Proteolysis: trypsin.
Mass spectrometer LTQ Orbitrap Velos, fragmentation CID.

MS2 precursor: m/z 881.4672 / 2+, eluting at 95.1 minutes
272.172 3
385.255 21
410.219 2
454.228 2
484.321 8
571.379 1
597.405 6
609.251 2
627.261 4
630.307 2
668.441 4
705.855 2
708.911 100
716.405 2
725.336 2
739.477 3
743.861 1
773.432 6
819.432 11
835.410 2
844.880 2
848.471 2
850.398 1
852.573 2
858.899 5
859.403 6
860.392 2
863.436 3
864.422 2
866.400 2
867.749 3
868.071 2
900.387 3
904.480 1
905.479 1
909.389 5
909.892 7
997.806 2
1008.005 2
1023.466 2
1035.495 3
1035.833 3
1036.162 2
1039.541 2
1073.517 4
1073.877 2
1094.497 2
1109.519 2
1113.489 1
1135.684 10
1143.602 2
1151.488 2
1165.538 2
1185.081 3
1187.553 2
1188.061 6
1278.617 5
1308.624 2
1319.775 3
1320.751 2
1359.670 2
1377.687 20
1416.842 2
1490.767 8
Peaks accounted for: 272.172 -> y2, 385.255 -> y3, 484.321 -> y4, 597.405 -> y5, 668.441 -> y6, 739.477 -> y7, 852.573 -> y8, 1135.684 -> y11, 1319.775 -> y13, 1416.842 -> y14, 708.911 -> y14++, 773.432 -> y15++, 627.261 -> b6, 1023.466 -> b10, 1094.497 -> b11, 1165.538 -> b12, 1278.617 -> b13, 1377.687 -> b14, 1490.767 -> b15, 609.251 -> b6-H2O, 1359.670 -> b14-H2O
Best candidate: SEEPPSPADLAALVLPR
Match confidence: almost certain
Precursor error: -6.2 ppm
Matched intensity: 65%
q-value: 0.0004